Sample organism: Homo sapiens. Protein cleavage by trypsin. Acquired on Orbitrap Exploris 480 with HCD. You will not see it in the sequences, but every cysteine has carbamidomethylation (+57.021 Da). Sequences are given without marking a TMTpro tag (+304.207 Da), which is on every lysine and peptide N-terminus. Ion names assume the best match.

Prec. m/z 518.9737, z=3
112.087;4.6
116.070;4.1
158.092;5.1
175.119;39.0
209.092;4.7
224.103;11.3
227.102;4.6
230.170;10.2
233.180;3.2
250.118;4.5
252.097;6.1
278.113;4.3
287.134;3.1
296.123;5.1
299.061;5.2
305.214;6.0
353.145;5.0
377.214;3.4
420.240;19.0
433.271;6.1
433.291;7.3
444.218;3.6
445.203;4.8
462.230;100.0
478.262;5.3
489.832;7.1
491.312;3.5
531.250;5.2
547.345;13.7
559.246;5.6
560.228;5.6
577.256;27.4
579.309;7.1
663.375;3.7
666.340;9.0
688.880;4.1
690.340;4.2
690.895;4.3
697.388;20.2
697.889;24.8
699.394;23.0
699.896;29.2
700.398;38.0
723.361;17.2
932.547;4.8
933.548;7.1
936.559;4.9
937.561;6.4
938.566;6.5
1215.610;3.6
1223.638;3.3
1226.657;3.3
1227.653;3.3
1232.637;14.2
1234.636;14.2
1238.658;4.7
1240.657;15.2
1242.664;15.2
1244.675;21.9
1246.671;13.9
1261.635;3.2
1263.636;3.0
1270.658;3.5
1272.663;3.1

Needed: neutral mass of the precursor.
It comes to 1553.899 Da, via (m/z − 1.00728) × 3.

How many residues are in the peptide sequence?
It contains 8 residues.

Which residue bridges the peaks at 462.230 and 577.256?
Difference 115.026, in line with aspartate (D) (residue mass 115.027).

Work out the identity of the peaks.
175.119  y1
462.230  y4
577.256  y5
690.340  y6
433.271  b1
433.291  b2++
489.832  b3++
547.345  b4++
690.895  b7++
158.092  y1-NH3
287.134  y2-NH3
444.218  y4-H2O
445.203  y4-NH3
559.246  y5-H2O
560.228  y5-NH3
112.087  imm. R-NH3
305.214  tag ion

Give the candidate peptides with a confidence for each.
QKIDGTER - 99%

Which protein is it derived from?
Low-density lipoprotein receptor-related protein 1B (LRP1B, Q9NZR2), residues 583 to 590; number of other genes with the same peptide: 1.

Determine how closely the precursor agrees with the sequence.
The expected m/z is 518.9747, making the error -1.9 ppm.

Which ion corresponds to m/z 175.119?
The peak at m/z 175.119 is assigned to y1, which represents the last residue (R), charge 1+.

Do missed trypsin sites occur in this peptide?
Yes, 1; the enzyme did not cut after K2.